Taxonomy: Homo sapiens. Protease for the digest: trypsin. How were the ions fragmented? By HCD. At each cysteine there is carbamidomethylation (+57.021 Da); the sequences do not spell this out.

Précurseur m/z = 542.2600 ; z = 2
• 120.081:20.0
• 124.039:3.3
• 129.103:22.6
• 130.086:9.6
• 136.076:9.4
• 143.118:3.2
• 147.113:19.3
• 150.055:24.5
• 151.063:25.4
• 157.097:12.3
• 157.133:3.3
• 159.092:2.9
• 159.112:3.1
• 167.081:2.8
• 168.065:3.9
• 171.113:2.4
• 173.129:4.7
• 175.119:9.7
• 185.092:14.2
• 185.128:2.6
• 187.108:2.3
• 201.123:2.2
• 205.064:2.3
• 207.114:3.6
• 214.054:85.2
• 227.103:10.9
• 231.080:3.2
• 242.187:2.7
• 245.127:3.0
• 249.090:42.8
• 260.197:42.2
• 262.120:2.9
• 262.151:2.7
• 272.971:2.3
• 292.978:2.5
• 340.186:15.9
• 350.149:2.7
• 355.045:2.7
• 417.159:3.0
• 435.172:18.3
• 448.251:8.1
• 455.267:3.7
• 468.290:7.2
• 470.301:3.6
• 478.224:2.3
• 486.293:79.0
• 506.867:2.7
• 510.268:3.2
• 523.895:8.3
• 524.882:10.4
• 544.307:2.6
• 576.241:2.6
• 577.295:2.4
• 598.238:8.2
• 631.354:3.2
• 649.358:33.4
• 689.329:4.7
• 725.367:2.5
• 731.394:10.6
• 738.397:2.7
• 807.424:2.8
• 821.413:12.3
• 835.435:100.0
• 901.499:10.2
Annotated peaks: 129.103 y1-H2O | 130.086 y1-NH3 | 136.076 Y immonium | 147.113 y1 | 159.092 W immonium | 185.092 b2-CH4SO | 227.103 int(PE) | 231.080 b2-H2O | 242.187 y2-H2O | 249.090 b2 | 260.197 y2 | 340.186 int(PEI) | 350.149 int(WY) | 417.159 b3-H2O | 435.172 b3 | 486.293 y4 | 510.268 prec-CH4SO^2 | 598.238 b4 | 649.358 y5 | 835.435 y6
Call: TM(+15.99)WYPEIK (confidence 0.90)
PTMs: oxidation on M2; Formula: C51H74N10O14S; Calculated monoisotopic mass: 1082.5107 Da; Share of listed intensity explained: 57%; Cleavages seen: 5 of 7; From protein: Rho-related BTB domain-containing protein 2 (RHOBTB2, Q9BYZ6); Protein positions: 120-127; Organism: Homo sapiens; Precursor neutral mass: 1082.505 Da